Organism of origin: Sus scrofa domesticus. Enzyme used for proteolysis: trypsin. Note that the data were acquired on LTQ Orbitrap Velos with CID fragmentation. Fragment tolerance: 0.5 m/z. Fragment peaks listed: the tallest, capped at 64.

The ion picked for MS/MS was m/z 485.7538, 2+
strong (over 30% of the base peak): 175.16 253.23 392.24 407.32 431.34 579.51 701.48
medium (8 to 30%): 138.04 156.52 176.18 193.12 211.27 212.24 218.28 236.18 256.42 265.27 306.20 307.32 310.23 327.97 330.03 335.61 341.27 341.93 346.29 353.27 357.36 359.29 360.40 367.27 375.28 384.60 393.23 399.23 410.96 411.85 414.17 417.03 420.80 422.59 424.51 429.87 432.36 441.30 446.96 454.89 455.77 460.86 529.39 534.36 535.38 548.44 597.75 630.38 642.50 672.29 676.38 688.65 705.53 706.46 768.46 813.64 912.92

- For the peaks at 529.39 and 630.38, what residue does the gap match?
  A residue mass of 101.05, that of threonine (T), matches the observed gap of 100.99.

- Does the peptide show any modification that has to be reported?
  Affirmative: carbamidomethylation on C7.

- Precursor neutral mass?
  It comes to 969.493 Da, via (m/z − 1.00728) × 2.

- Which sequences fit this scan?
  LRATHGC(cam)R (98%)

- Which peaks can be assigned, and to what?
  175.16 (y1), 253.23 (b2-NH3), 265.27 (y4^2), 341.27 (b3), 375.28 (y3-NH3), 392.24 (y3), 393.23 (y3 M+1), 529.39 (y4), 579.51 (b5), 630.38 (y5), 701.48 (y6)

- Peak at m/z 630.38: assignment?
  That peak, m/z 630.38, is y5: the last 5 residues (THGCR), charge 1+.

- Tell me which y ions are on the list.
  y1, y3, y4, y5 and y6.

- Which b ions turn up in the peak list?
  b3 and b5.